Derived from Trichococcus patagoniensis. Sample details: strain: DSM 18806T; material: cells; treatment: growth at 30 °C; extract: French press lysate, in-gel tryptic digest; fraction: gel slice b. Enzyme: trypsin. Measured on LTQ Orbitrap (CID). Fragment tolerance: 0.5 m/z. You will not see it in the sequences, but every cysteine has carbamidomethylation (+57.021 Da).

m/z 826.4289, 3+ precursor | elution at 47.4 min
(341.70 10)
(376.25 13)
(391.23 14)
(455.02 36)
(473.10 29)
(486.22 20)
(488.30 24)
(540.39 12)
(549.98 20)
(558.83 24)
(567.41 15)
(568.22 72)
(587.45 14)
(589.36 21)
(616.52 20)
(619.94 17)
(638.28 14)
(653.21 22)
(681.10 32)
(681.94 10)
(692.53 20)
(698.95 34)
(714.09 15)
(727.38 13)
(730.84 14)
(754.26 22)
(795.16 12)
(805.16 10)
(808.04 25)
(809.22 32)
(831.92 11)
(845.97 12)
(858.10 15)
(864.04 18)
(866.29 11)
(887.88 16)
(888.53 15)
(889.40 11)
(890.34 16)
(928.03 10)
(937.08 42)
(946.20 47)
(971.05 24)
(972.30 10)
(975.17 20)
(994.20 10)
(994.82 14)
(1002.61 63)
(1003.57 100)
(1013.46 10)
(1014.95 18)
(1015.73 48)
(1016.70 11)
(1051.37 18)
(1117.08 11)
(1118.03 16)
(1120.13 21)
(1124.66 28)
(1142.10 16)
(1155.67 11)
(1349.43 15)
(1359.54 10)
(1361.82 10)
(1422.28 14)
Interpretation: IRGSEIAMIFQDPMTSLNPTQK
P(correct): 99%
Next best: none
Mods: none | Molecular formula: C107H177N29O34S2 | Calculated monoisotopic mass: 2476.2454 Da | Explained intensity: 25% | Bond coverage: 10 of 21 | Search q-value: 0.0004 | Protein match: Oligopeptide transport system ATP-binding protein (C8U37_10837, A0A2T5IKZ8) | Residues: 87-108 | Taxon: Trichococcus patagoniensis | Residues the ladder does not order: I1-A7, M8-I9, P13-M14, S16-L17, T20-K22
Ions assigned: 376.25: y3; 473.10: y4; 587.45: y5; 888.53: y8; 558.83: y10++; 616.52: y11++; 1359.54: y12; 754.26: y13++; 727.38: b7; 486.22: b9++; 1361.82: b12; 845.97: b15++; 946.20: b17++; 1051.37: b19++; 638.28: b6-H2O; 937.08: b17-H2O++; 994.20: b18-H2O++